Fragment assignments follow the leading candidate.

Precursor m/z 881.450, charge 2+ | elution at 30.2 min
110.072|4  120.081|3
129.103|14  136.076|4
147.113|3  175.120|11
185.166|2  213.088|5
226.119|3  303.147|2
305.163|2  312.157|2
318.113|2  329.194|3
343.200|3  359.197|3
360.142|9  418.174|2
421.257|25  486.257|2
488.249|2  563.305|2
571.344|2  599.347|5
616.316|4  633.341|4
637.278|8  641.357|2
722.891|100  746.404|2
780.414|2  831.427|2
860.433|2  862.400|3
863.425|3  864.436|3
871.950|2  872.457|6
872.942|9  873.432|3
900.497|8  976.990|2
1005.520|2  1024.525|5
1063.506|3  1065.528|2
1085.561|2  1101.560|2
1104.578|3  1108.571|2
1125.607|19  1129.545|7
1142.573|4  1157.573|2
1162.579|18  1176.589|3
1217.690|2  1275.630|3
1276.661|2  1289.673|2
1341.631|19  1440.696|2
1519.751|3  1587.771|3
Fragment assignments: 175.120 -> y1; 421.257 -> y3; 633.341 -> y5; 900.497 -> y8; 1125.607 -> y10; 563.305 -> y10^2+; 641.357 -> y11^2+; 722.891 -> y12^2+; 318.113 -> b3; 637.278 -> b5; 862.400 -> b7; 1129.545 -> b10; 1341.631 -> b12; 1440.696 -> b13; 1587.771 -> b14; 305.163 -> y2-NH3; 616.316 -> y5-NH3; 1108.571 -> y10-NH3; 1101.560 -> a10; 213.088 -> int PD; 226.119 -> int PQ; 312.157 -> int PDV; 120.081 -> imm. F; 136.076 -> imm. Y
Peptide candidates:
1) AMDYRPQPGLPDVFR (prob. 99%)
Modifications: none
Molecular formula: C79H120N22O22S
Share of listed intensity explained: 63%
Order not fixed by the main ion series: A1-D3, P6-Q7, P8-L10, P11-D12

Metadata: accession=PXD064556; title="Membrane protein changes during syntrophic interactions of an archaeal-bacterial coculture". The study's record names Nitratidesulfovibrio vulgaris str. Hildenborough and Methanococcus maripaludis S2. Sample conditions: material: whole cells; medium: CCMA medium, anaerobic, 37 °C; time: stationary phase. Protease used: trypsin. The instrument in this experiment was Orbitrap Exploris 480; ions were fragmented by HCD.